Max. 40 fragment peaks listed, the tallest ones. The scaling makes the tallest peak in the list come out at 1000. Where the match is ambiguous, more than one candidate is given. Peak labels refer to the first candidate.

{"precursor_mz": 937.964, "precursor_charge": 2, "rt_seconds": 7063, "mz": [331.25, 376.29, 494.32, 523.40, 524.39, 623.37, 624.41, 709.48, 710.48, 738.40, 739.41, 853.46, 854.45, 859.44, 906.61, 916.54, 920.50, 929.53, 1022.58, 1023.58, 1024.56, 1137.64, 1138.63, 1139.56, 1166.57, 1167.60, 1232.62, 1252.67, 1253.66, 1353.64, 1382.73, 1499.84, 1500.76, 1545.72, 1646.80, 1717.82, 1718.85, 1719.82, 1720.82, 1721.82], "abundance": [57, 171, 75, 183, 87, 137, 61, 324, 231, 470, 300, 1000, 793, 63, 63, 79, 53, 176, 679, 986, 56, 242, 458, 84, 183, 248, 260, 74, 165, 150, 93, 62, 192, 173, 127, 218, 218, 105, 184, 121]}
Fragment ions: 331.25 [b1], 376.29 [y1], 494.32 [b2], 523.40 [y2], 623.37 [b3], 624.41 [b3 M+1], 709.48 [y3], 738.40 [b4], 853.46 [b5], 1022.58 [y6], 1137.64 [y7], 1166.57 [b8], 1252.67 [y8], 1499.84 [b10]
Sequence: [TMT6plex]-TYEDDSPEWFK[TMT6plex]
Est. probability: 99%
Modified residues: a TMT 6/10/11-plex tag on the N-terminus and a TMT 6/10/11-plex tag on K11
Formula: C81[13C]8H125N15[15N]2O27
Theoretical neutral mass: 1873.9140 Da
Bond coverage: 8 of 10
Source protein: Coagulation factor V (F5, P12259)
Protein's organism: Homo sapiens
Precursor neutral mass: 1873.913 Da

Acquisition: The biological material was derived from Homo sapiens. Recorded for this sample: run type: fraction series; strain: Jurkat; material: cells; health: T-cell acute lymphoblastic leukemia cell line; time: 4 hours; tmt channels: vehicle (DMSO) x3, ALV1 1 µM, ALV2 1 µM; fraction: 24. For digestion, trypsin was used. Setup: Orbitrap Fusion Lumos, CID. Expect fragment mass errors of up to 0.5 m/z.